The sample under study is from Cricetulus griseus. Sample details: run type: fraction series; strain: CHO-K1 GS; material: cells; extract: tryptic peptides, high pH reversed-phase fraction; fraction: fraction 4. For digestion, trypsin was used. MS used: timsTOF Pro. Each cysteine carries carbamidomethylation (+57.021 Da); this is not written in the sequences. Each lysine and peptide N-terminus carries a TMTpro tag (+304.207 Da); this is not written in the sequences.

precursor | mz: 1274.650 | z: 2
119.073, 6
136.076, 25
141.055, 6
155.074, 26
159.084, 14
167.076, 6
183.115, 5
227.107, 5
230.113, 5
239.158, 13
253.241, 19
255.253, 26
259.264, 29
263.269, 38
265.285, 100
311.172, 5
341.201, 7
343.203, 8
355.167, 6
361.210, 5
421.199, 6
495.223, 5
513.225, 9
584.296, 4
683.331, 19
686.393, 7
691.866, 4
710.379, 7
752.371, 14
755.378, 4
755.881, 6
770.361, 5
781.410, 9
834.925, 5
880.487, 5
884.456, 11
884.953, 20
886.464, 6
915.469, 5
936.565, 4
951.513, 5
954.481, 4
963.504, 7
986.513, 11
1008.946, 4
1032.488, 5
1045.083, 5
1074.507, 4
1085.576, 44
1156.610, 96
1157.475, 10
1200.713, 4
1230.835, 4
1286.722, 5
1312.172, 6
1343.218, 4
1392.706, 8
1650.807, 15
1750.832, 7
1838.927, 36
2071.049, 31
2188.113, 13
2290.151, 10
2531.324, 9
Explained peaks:
136.076  immonium Y
343.203  y3-H2O
361.210  y3
686.393  b3
710.379  y6
781.410  y7
880.487  y8
951.513  y9
986.513  b5
1085.576  b6
1156.610  b7
1392.706  y14
1650.807  b13-H2O
1838.927  b15
2071.049  b17-H2O
2188.113  b18
Plausible peptides:
* SFFWNVAPGAESAVASYVTQL, probability 90%
PTMs: only the fixed ones
Formula: C113[13C]7H175N25[15N]2O34
Theoretical neutral mass: 2547.2970 Da
Matched intensity: 38%
Backbone bonds with an ion: 9 of 20
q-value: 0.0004
Neutral mass: 2547.285 Da
Specificity: one end was not made by the enzyme